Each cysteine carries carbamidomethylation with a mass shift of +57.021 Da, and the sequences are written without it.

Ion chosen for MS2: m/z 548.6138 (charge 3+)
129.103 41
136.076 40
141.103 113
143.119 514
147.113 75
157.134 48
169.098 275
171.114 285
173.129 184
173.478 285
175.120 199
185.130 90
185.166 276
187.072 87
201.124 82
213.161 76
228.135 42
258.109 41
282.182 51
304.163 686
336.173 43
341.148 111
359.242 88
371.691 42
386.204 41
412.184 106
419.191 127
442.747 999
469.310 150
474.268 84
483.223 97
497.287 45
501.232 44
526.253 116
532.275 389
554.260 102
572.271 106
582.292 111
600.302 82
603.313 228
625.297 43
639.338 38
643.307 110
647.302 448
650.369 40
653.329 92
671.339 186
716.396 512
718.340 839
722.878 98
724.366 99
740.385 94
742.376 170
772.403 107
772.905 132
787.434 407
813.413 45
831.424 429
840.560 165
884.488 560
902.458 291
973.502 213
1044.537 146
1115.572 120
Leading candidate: AVADATAAAALADIDER, probability 0.99
Mods: none; Chemical formula: C68H114N20O27; Theoretical neutral mass: 1642.8162 Da; Bonds covered: 12 of 16; Observed mass: 1642.820 Da; Stretches of unproven order: A1-V2, A3-T6
Fragment matches: 143.119 a2+, 157.134 int. AL-CO, 171.114 b2+, 175.120 y1+, 185.130 int. AL, 187.072 int. AD, 258.109 int. ADA, 304.163 y2+, 419.191 y3+, 532.275 y4+, 582.292 b7-H2O+, 600.302 b7+, 647.302 y5+, 653.329 b8-H2O+, 671.339 b8+, 718.340 y6+, 724.366 b9-H2O+, 742.376 b9+, 813.413 b10+, 831.424 y7+, 902.458 y8+, 973.502 y9+, 1044.537 y10+, 1115.572 y11+
Another precursor seems to contribute: LVPALEDALR (2+, m/z 548.82): 213.161 b2+, 359.242 y3+, 474.268 y4+, 603.313 y5+, 716.396 y6+, 787.434 y7+, 884.488 y8+

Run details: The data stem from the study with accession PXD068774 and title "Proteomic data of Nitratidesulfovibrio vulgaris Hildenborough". Source species: Nitratidesulfovibrio vulgaris str. Hildenborough. Sample details: strain: Hildenborough DSM 644; material: whole cell pellet; treatment: no sulfamethoxazole; dose: 0 µM; medium: hydrogen, acetate, sulfate; time: day 31, late stationary phase; extract: tryptic digest of crude extract. Peptides were produced with trypsin as the protease. Precursors were fragmented using HCD; instrument: Orbitrap Fusion.